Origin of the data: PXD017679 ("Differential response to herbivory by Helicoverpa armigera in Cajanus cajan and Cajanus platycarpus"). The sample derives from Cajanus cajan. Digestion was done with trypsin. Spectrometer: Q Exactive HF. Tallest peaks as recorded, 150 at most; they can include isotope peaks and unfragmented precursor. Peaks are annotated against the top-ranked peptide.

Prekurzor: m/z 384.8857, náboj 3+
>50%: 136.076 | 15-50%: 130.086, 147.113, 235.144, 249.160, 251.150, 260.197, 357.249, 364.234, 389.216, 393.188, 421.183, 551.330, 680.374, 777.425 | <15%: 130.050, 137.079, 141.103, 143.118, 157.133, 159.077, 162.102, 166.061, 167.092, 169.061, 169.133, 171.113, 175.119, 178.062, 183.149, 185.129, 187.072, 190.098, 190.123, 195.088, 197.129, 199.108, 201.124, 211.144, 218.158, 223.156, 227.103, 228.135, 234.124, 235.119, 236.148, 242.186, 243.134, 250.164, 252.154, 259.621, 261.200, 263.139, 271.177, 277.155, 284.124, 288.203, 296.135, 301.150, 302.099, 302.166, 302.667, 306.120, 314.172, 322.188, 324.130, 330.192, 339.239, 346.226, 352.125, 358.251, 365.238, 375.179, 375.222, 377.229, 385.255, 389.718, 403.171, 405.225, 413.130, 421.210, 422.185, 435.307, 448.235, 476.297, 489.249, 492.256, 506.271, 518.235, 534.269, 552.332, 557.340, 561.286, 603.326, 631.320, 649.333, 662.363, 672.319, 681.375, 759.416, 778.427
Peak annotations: 147.113 y1 +K | 260.197 y2 +L | 357.249 y3 +P | 551.330 y5 +GH | 680.374 y6 +E | 777.425 y7 +P | 389.216 y7²⁺ | 277.155 b2 +IY | 130.086 y1-NH3 | 242.186 y2-H2O | 339.239 y3-H2O | 476.297 y4-H2O | 662.363 y6-H2O | 759.416 y7-H2O | 249.160 a2 | 159.077 int EG-CO | 167.092 int GH-CO | 169.061 int EG-H2O | 169.133 int VP-CO | 183.149 int PL-CO | 187.072 int EG | 195.088 int GH | 197.129 int VP | 199.108 int PE-CO | 211.144 int PL | 227.103 int PE | 235.119 int HP | 235.144 int YV-CO | 263.139 int YV | 284.124 int PEG | 306.120 int EGH-H2O | 324.130 int EGH | 405.225 int GHPL | 421.183 int PEGH | 518.235 int PEGHP | 631.320 int PEGHPL | 136.076 imm Y | 137.079 imm Y 13C | 236.148 int YV-CO 13C | 250.164 a2 13C | 261.200 y2 13C | 358.251 y3 13C | 389.718 y7²⁺ 13C | 422.185 int PEGH 13C | 552.332 y5 13C | 681.375 y6 13C | 778.427 y7 13C
Proposed sequence: IYVPEGHPLK
Confidence in the match: 99%
Not ruled out: nothing close
Modifications: none; Precursor error: +1.2 ppm; Explained intensity: 71%; Protein: pyruvate decarboxylase (KK1_031692, A0A151RVV4)